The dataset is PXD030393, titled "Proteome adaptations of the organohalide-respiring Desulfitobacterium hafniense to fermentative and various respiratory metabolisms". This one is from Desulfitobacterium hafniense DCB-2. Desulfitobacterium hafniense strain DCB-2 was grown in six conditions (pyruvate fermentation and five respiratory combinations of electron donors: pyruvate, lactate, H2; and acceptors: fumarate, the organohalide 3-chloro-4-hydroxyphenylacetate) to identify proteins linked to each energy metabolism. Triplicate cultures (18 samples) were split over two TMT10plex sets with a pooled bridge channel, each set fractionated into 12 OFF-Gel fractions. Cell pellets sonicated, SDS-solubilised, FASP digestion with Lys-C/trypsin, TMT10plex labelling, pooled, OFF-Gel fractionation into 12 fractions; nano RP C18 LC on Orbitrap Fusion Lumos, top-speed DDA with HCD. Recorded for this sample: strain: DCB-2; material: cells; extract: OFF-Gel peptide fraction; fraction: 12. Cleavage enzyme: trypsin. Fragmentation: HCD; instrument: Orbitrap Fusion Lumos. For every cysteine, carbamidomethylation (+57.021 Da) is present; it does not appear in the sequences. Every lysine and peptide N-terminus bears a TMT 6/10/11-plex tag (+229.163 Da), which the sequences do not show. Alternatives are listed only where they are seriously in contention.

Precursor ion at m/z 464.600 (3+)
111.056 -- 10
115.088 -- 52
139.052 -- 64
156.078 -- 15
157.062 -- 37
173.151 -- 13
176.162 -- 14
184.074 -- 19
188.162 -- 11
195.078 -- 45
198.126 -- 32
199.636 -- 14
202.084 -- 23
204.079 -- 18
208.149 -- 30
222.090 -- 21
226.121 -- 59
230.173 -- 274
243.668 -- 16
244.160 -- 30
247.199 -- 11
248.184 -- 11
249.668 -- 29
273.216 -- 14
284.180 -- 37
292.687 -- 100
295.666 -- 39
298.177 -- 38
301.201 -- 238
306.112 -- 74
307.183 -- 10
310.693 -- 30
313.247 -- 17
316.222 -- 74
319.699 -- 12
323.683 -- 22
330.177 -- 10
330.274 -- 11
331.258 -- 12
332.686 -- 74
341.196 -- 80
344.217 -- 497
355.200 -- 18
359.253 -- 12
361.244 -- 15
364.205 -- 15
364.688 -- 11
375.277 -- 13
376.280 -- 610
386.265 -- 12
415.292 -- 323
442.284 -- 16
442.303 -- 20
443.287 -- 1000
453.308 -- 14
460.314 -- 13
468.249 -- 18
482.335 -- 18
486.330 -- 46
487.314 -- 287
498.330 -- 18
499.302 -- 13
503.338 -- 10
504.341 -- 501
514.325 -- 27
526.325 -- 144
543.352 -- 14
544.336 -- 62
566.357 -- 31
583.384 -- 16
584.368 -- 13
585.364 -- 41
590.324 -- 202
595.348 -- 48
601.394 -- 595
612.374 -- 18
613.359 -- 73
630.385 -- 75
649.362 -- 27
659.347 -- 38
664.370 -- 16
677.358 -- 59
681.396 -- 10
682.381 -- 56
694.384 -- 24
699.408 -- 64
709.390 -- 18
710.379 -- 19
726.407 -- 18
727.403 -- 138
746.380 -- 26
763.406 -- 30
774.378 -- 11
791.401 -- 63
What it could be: {"NVM[Oxidation]SNPQK": "confident, 99%"}
Modifications: oxidation on M3; Molecular formula: C53[13C]8H104N14[15N]2O18S; Explained intensity: 77%; Bonds covered: 7 of 7; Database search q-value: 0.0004; From protein: Uncharacterized protein (Dhaf_2923, B8FYM3); Residues the ladder does not order: none
Ion assignments: 184.074 = internal SN-H2O, 198.126 = internal PQ-CO, 202.084 = internal SN, 226.121 = internal PQ, 230.173 = tag ion, 244.160 = y2-NH3++, 292.687 = y3-NH3++, 301.201 = y3++, 316.222 = a1, 344.217 = b1, 359.253 = y1-NH3, 376.280 = y1, 415.292 = a2, 443.287 = b2, 486.330 = y2-H2O, 487.314 = y2-NH3, 504.341 = y2, 526.325 = b3-CH4SO, 583.384 = y3-H2O, 584.368 = y3-NH3, 590.324 = b3, 601.394 = y3, 613.359 = b4-CH4SO, 649.362 = a4, 659.347 = b4-H2O, 677.358 = b4, 727.403 = b5-CH4SO, 763.406 = a5, 774.378 = b5-NH3, 791.401 = b5